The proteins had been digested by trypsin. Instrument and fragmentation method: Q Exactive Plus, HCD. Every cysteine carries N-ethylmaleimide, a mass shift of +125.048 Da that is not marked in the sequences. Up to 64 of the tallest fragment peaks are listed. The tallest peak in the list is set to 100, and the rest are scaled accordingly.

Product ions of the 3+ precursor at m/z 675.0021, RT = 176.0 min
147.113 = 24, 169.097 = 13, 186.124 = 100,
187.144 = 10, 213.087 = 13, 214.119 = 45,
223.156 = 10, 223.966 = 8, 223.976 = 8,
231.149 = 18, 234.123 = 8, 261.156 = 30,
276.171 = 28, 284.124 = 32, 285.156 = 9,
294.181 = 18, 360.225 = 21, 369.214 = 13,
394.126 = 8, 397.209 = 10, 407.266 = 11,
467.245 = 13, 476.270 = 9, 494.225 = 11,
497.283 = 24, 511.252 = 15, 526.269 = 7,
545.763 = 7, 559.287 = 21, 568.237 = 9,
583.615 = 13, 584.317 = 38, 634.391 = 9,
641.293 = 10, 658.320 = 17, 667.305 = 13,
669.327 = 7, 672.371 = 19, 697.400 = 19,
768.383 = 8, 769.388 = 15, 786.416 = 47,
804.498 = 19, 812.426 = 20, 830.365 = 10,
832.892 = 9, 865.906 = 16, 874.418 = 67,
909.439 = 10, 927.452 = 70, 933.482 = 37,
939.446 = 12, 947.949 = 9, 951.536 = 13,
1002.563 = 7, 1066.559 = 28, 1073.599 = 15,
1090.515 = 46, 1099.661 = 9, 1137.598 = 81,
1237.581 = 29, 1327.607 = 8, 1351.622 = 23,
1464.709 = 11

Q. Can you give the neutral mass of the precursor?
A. Applying (m/z − 1.00728) × 3 yields 2021.984 Da.

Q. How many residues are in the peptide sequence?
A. The peptide has 17 residues.

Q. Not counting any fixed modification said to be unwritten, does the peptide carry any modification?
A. No, there is none to report.

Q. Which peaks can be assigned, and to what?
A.
m/z 147.11: y1+ +K
m/z 261.16: y2+ +N
m/z 360.23: y3+ +V
m/z 497.28: y4+ +H
m/z 584.32: y5+ +S
m/z 697.40: y6+ +L
m/z 812.43: y7+ +D
m/z 927.45: y8+ +D
m/z 1090.52: y9+ +Y
m/z 545.76: y9++
m/z 1237.58: y10+ +F
m/z 1351.62: y11+ +N
m/z 1464.71: y12+ +L
m/z 768.38: y13++ +A
m/z 874.42: y15++ +PD
m/z 947.95: y16++ +F
m/z 276.17: b2+ +KF
m/z 559.29: b5+ +PDA
m/z 672.37: b6+ +L
m/z 786.42: b7+ +N
m/z 933.48: b8+ +F
m/z 467.25: b8++
m/z 909.44: y8-H2O+
m/z 667.31: y11-H2O++
m/z 865.91: y15-NH3++
m/z 939.45: y16-NH3++
m/z 769.39: b7-NH3+
m/z 669.33: precursor-NH3+++
m/z 213.09: internal PD
m/z 284.12: internal PDA
m/z 394.13: internal YDD
m/z 397.21: internal PDAL
m/z 511.25: internal PDALN
m/z 658.32: internal PDALNF

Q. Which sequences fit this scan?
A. KFPDALNFYDDLSHVNK - 0.99
Likely interfering peptide: NVADM[Oxidation]GLNILFK (2+), giving b2+ 214.12, b3+ 285.16, y2+ 294.18, y3+ 407.27, y5+ 634.39, y7+ 804.50, y8+ 951.54, y9+ 1066.56, y10+ 1137.60